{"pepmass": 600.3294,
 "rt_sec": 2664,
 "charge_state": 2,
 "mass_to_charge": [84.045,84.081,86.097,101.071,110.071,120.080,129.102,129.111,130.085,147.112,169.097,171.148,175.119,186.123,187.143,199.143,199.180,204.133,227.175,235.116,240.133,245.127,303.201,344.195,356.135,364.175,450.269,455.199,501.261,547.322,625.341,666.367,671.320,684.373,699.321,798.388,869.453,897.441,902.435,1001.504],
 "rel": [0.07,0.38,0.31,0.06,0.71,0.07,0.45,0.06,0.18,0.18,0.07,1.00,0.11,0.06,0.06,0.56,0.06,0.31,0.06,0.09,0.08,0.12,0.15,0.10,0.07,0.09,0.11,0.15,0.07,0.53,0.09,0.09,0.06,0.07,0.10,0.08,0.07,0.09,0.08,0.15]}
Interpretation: VVVW(+31.99)HPFVGK (90%)
Mods: dioxidation on W4
Chemical formula: C59H86N14O13
Precursor error: -4.7 ppm
Explained intensity: 77%
Cleavages seen: 7 of 9
From protein: Rhamnogalacturonan lyase domain-containing protein (NITMOv2_3655, A0A0K2GHF5)
Order not fixed by the main ion series: V3-W4
Assigned peaks: {"immonium K-17": 84.081, "immonium H": 110.071, "immonium F": 120.080, "y1-18": 129.102, "y1-17": 130.085, "y1": 147.112, "a2": 171.148, "y2-18": 186.123, "b2": 199.143, "y2": 204.133, "int(HP)": 235.116, "int(PF)": 245.127, "y3": 303.201, "int(PFV)": 344.195, "int(W(+31.99)H)": 356.135, "y4": 450.269, "int(VW(+31.99)H)": 455.199, "y8^2": 501.261, "y5": 547.322, "y6": 684.373, "y8": 1001.504}

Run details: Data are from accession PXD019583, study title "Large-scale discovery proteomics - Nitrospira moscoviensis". The biological material was derived from Nitrospira moscoviensis. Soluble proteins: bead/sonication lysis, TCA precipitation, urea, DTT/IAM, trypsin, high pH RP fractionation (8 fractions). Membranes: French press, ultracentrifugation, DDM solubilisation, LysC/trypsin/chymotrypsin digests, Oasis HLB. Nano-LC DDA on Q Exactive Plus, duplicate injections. Sample details: run type: fraction series; strain: M-1; genome: NZ_CP011801.1; material: cells; medium: NOB mineral salts medium with nitrite; setting: membrane bioreactor, steady state; extract: soluble protein fraction, high pH reversed-phase fractionated; fraction: high pH fraction 8. Enzyme: trypsin.